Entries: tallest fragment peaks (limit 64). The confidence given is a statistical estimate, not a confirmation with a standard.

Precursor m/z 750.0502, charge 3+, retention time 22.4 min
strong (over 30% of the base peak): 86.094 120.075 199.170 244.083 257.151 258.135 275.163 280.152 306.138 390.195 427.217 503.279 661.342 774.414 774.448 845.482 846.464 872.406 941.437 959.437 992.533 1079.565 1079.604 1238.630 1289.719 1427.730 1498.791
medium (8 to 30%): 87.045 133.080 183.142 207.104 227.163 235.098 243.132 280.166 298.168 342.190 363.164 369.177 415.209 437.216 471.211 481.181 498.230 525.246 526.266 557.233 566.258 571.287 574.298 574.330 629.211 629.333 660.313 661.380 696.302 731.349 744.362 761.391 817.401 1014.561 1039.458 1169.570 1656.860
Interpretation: IIDNSSNQSPISFALSALDQK
Estimated probability: 99%
Elemental formula: C97H158N26O35
Calculated monoisotopic mass: 2247.1383 Da
Matched intensity: 35%
Protein's organism: Helicobacter pylori
Neutral mass: 2247.129 Da
Marked peaks: 86.094: imm. L/I | 390.195: y3 | 503.279: y4 | 661.342: y6 | 744.362: b7 | 774.448: y7 | 845.482: y8 | 872.406: b8 | 941.437: b9-H2O | 959.437: b9 | 992.533: y9 | 1039.458: b10-NH3 | 1079.565: y10 | 1169.570: b11 | 1289.719: y12

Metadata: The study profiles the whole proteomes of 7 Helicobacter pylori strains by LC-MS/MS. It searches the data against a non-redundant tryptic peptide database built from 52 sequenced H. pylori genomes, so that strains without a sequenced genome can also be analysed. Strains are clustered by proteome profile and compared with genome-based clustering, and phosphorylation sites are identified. Experimental condition: organism: Helicobacter pylori. Protease: trypsin.